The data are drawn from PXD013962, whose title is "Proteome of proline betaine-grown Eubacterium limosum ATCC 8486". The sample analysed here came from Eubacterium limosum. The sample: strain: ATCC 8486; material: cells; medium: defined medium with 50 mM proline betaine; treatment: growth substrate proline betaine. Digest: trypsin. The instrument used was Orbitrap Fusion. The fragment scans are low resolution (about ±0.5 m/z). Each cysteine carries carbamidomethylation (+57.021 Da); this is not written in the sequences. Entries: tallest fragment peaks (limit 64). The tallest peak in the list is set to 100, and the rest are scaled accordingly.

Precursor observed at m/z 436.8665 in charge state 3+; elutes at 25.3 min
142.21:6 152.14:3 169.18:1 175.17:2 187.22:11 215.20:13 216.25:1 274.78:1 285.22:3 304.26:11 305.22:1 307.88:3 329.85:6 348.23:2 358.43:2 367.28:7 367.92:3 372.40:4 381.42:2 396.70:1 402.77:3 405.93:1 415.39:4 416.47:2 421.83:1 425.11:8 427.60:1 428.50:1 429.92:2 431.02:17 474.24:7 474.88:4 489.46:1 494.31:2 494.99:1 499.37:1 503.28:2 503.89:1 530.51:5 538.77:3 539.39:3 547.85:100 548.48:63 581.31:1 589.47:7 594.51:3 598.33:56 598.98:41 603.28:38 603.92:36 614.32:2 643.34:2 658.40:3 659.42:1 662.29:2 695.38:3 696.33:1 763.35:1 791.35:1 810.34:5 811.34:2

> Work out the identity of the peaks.
304.26: y2 +ER; 695.38: y5 +FDE; 810.34: y6 +D; 474.24: y7^2 +H; 547.85: y8^2 +F; 598.33: y9^2 +T; 215.20: b2 +LT; 307.88: b5^2 +FHD; 381.42: b6^2 +F; 538.77: y8-H2O^2; 187.22: a2; 431.02: precursor-H2O^3; 696.33: y5 13C; 811.34: y6 13C

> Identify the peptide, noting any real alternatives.
LTFHDFDEER
Match confidence: confident